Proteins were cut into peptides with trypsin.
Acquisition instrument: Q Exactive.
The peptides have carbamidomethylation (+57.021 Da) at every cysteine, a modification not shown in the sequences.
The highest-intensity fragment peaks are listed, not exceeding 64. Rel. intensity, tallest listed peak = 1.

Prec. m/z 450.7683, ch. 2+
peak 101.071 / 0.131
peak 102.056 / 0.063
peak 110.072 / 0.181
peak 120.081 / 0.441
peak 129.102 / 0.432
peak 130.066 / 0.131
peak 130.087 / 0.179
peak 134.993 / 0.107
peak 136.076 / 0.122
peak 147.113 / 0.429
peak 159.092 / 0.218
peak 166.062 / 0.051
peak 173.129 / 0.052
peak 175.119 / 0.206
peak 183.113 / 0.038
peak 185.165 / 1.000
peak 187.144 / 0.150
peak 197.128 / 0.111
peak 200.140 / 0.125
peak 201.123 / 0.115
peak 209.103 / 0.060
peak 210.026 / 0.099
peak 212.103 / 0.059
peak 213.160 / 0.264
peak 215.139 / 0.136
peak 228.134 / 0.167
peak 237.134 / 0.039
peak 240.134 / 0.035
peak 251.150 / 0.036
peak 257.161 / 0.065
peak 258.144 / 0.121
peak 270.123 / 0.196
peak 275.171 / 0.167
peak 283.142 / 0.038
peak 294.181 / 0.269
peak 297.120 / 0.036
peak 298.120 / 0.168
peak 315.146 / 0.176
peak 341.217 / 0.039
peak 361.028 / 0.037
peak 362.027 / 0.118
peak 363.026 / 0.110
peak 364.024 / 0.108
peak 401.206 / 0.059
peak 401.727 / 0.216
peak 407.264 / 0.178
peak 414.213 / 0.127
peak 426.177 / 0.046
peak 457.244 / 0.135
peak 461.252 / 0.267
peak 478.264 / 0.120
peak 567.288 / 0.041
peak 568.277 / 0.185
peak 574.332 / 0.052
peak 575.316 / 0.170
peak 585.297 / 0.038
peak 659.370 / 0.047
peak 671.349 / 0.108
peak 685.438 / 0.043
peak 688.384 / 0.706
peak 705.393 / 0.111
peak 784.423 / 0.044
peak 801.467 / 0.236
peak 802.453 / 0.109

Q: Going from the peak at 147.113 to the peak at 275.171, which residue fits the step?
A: A residue mass of 128.059, that of glutamine (Q), matches the observed gap of 128.058.

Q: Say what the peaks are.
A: 101.071 = imm(Q) | 129.102 = y(1)-H2O+ | 130.087 = y(1)-NH3+ | 147.113 = y(1)+ | 159.092 = imm(W) | 185.165 = a(2)+ | 213.160 = b(2)+ | 257.161 = y(2)-H2O+ | 258.144 = y(2)-NH3+ | 275.171 = y(2)+ | 341.217 = internal-LNL | 414.213 = internal-NLW | 461.252 = y(3)+ | 574.332 = y(4)+ | 671.349 = y(5)-NH3+ | 688.384 = y(5)+ | 784.423 = y(6)-NH3+ | 801.467 = y(6)+

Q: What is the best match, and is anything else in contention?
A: {"VLNLWQK": "99%"}